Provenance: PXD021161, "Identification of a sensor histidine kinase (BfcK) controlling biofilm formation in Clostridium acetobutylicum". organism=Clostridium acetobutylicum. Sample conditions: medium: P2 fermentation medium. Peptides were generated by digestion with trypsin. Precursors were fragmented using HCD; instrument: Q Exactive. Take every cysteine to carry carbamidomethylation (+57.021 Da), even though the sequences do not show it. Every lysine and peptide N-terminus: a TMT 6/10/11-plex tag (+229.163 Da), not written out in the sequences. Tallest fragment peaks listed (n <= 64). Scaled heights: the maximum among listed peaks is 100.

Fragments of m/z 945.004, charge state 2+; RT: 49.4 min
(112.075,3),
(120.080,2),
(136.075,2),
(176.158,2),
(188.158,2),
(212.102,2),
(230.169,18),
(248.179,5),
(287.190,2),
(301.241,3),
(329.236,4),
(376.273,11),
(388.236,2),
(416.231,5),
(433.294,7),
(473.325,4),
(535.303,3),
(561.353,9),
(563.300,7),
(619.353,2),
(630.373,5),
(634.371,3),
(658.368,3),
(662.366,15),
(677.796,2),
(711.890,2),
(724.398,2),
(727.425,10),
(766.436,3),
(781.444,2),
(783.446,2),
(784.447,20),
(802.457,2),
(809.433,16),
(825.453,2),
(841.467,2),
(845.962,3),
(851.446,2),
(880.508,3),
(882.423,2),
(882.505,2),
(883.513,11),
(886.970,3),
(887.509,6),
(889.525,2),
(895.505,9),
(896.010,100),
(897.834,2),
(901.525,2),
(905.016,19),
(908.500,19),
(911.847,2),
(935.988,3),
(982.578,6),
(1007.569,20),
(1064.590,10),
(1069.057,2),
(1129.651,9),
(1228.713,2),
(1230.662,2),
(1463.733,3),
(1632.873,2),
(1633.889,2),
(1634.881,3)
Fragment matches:
- 376.27: y1
- 433.29: y2
- 561.35: y4
- 882.42: y7
- 287.19: b1
- 416.23: b2
- 563.30: b3
- 662.37: b4
- 809.43: b5
- 908.50: b6
- 1007.57: b7
- 1064.59: b8
- 630.37: y5-H3PO4
- 727.43: y6-H3PO4
- 784.45: y7-H3PO4
- 883.51: y8-H3PO4
- 982.58: y9-H3PO4
- 1129.65: y10-H3PO4
- 1228.71: y11-H3PO4
- 1230.66: b10-H3PO4
- 388.24: a2
- 535.30: a3
- 634.37: a4
- 781.44: a5
- 880.51: a6
- 896.01: prec-H3PO4++
- 935.99: prec-H2O++
- 120.08: imm F
- 230.17: tag ion
Proposed peptides:
1. GEFVFVVGPS[+79.9663]GAGK (0.99)
Bond coverage: 11 of 13
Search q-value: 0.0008
From protein: Cell division ATP-binding protein FtsE (ftsE, Q97LQ7)
Protein's organism: Clostridium acetobutylicum
Neutral mass: 1887.993 Da
Residues whose order the peaks leave open: P9-S10, G11-A12